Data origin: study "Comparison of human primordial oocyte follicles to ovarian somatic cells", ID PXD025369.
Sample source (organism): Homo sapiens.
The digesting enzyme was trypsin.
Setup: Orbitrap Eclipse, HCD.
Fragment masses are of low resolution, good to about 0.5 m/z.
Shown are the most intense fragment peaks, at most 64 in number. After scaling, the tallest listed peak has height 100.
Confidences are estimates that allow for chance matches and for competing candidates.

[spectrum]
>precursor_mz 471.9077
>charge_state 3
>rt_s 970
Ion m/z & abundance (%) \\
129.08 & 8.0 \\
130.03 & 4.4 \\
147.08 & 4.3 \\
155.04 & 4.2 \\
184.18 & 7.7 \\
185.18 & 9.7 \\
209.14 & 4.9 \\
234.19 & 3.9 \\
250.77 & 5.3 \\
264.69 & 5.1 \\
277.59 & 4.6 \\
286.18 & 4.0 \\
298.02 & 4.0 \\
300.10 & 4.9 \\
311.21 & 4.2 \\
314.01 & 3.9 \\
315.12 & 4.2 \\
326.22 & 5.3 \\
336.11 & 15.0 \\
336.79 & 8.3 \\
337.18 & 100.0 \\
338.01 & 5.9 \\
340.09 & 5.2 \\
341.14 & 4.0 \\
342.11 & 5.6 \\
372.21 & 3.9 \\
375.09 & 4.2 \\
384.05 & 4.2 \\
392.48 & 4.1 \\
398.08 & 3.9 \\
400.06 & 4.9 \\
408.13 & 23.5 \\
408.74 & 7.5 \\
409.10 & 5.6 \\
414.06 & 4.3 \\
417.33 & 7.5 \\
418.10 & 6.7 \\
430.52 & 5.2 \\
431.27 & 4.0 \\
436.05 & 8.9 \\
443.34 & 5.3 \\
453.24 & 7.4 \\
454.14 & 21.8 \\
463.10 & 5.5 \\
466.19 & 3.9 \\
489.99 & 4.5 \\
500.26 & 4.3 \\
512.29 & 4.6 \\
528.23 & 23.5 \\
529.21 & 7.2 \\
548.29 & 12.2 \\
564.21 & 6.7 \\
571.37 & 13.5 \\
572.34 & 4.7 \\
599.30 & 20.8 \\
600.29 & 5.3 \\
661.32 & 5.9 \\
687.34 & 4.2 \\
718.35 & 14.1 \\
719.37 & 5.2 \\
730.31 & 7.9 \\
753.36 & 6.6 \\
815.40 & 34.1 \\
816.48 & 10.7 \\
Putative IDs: {"DRQQAPGLGQESK": "99%"}
Modifications: none | Elemental formula: C57H96N20O22 | Monoisotopic mass: 1412.7008 Da | Error: +0.3 ppm | Explained intensity: 33% | Bonds covered: 7 of 12 | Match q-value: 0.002 | From protein: Transducin-like enhancer protein 6 (TLE6, Q9H808) | Residues whose order the peaks leave open: D1-Q4, G9-E11
Annotation: [(129.08, "y1-H2O"), (147.08, "y1"), (234.19, "y2"), (372.21, "a3"), (408.13, "y8++"), (528.23, "b4"), (529.21, "b4 iso1"), (548.29, "y5"), (599.30, "b5"), (600.29, "b5 iso1"), (661.32, "y6"), (718.35, "y7"), (719.37, "y7 iso1"), (753.36, "b7"), (815.40, "y8"), (816.48, "y8 iso1")]